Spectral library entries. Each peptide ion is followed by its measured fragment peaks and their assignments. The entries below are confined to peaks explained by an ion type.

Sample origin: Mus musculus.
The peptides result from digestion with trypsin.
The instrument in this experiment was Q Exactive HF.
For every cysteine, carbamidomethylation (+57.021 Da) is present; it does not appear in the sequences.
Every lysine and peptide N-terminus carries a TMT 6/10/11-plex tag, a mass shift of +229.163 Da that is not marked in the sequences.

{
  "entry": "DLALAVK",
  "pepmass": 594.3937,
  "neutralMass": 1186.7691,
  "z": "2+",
  "moz": [157.13, 185.13, 230.17, 256.17, 298.21, 345.20, 359.25, 369.25, 376.28, 430.29, 458.28, 475.35, 501.32, 529.32, 546.38, 585.38, 614.41, 642.40, 659.47, 685.45, 713.44, 730.50, 784.51, 812.51, 843.59],
  "abundance": [41, 68, 1000, 42, 13, 962, 12, 28, 699, 185, 468, 247, 147, 748, 331, 11, 149, 577, 179, 31, 491, 156, 28, 109, 104],
  "ann": ["int LA-CO", "int LA", "cleaved tag", "int ALA", "int LAL", "b1", "y1-NH3", "int LALA", "y1", "a2", "b2", "y2", "a3", "b3", "y3", "precursor-H2O^2+", "a4", "b4", "y4", "a5", "b5", "y5", "a6", "b6", "y6"]
}
Posterior probability: 99%

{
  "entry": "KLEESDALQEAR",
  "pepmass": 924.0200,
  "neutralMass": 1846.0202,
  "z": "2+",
  "moz": [101.07, 112.09, 157.11, 158.09, 175.12, 185.13, 229.13, 230.17, 240.10, 242.15, 246.16, 258.11, 313.19, 329.15, 375.20, 442.23, 486.23, 503.26, 559.43, 571.83, 580.83, 587.43, 670.35, 672.52, 672.89, 687.38, 700.51, 736.92, 785.38, 801.44, 801.56, 802.40, 829.56, 889.44, 915.01, 915.51, 930.60, 958.60, 1018.48, 1045.64, 1147.52, 1160.66, 1203.70, 1231.70, 1260.61, 1344.78, 1472.83, 1601.88],
  "abundance": [59, 71, 28, 148, 441, 23, 89, 702, 24, 33, 552, 55, 29, 30, 59, 31, 41, 56, 157, 41, 619, 379, 32, 58, 163, 1000, 94, 127, 28, 71, 45, 43, 129, 192, 59, 87, 55, 99, 162, 34, 81, 456, 24, 149, 170, 102, 56, 60],
  "ann": ["immonium Q", "immonium R-NH3", "y1-H2O", "y1-NH3", "y1", "int AL", "y2-NH3", "cleaved tag", "int QE-H2O", "int LQ", "y2", "int QE", "int ALQ", "int QEA", "y3", "int ALQE", "y4-NH3", "y4", "a1", "b6-H2O^2+", "b6^2+", "b1", "y6-NH3", "a2", "b8^2+", "y6", "b2", "b9^2+", "y7-NH3", "b10^2+", "a3", "y7", "b3", "y8", "precursor-H2O^2+", "precursor-NH3^2+", "a4", "b4", "y9", "b5", "y10", "b6", "a7", "b7", "y11", "b8", "b9", "b10"]
}
Posterior probability: 99%